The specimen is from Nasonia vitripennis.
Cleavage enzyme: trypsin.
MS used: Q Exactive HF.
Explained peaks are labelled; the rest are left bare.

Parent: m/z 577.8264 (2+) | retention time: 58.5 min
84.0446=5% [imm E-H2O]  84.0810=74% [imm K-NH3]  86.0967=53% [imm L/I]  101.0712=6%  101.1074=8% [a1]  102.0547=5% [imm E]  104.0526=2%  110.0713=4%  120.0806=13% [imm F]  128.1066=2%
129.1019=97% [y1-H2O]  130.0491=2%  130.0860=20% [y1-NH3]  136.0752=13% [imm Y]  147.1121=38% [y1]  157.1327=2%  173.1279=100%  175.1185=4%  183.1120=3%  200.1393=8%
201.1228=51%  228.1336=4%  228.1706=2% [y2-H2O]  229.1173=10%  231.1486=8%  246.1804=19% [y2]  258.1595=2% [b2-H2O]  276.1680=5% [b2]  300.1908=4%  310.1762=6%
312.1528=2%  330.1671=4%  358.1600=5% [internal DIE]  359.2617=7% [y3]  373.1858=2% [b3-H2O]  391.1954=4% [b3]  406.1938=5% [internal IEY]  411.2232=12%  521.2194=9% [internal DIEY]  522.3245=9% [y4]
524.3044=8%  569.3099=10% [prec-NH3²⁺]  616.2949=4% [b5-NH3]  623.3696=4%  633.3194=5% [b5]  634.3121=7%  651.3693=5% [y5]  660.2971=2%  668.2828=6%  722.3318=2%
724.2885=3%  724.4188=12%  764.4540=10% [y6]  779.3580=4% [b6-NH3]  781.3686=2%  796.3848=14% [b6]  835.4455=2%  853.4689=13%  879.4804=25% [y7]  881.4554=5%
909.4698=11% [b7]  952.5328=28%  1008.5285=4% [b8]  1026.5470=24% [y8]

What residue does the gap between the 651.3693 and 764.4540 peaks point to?
The step is 113.0847; leucine or isoleucine (L/I) has residue mass 113.0841 and matches it.

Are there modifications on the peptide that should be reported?
None.

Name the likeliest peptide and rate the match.
#1 KFDIEYIVK (99%)

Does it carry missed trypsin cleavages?
1, on the C-terminal side of K1.

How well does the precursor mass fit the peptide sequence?
Calc. m/z 577.8264, error -0.1 ppm.

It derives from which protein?
Troponin I (A0A7M7HFJ7), residues 116 to 124 (other genes whose proteins hold it: 5).